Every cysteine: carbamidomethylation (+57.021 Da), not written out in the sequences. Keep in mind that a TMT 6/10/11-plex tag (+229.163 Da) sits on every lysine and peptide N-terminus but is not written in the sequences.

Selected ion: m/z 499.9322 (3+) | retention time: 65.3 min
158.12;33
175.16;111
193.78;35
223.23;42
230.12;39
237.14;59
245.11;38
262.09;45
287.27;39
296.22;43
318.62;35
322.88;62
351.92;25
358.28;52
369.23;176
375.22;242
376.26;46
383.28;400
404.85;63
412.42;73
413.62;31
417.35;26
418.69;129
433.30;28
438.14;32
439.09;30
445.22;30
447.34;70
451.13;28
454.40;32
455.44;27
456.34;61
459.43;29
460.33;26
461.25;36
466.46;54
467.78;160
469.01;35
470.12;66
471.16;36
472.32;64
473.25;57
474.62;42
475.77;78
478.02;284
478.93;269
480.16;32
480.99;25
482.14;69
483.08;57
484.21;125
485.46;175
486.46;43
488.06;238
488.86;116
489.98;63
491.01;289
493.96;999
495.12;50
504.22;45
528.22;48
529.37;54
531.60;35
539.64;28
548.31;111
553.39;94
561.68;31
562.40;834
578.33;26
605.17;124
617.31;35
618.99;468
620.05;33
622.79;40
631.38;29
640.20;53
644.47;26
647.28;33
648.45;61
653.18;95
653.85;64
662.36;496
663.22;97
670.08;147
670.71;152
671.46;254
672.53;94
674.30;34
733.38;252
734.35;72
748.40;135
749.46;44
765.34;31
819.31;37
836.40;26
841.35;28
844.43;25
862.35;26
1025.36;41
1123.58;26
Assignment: RSYEAGTEISR
Match confidence: 0.99
Lower-ranked matches: none found
Elemental formula: C60[13C]4H105N18[15N]O22
Monoisotopic mass: 1496.7786 Da
Precursor error: -2.6 ppm
Backbone bonds with an ion: 7 of 10
Protein match: Gamma-butyrobetaine dioxygenase (Bbox1, Q9QZU7)
Location: 350-360
Organism: Rattus norvegicus
Precursor neutral mass: 1496.775 Da
Identified fragments: 175.16 [y1 +R], 262.09 [y2 +S], 375.22 [y3 +I], 605.17 [y5 +TE], 733.38 [y7 +AG], 862.35 [y8 +E], 765.34 [b4], 383.28 [b4^2], 836.40 [b5 +A], 418.69 [b5^2], 1123.58 [b8 +GTE], 562.40 [b8^2], 618.99 [b9^2 +I], 158.12 [y1-17], 245.11 [y2-17], 748.40 [b4-17], 553.39 [b8-18^2], 662.36 [y6 or b10^2], 493.96 [prec-18^3], 376.26 [y3 13C], 734.35 [y7 13C], 749.46 [b4-17 13C]

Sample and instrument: Sample origin: Rattus norvegicus. Experimental condition: strain: Han Wistar (RjHan:WI); time: 12 weeks on diet; diet: CDAA and CSAA animals mixed in one TMT plex. Enzyme used for proteolysis: trypsin. Acquired on Orbitrap Fusion Lumos with CID. Fragment m/z values are accurate only to about 0.5.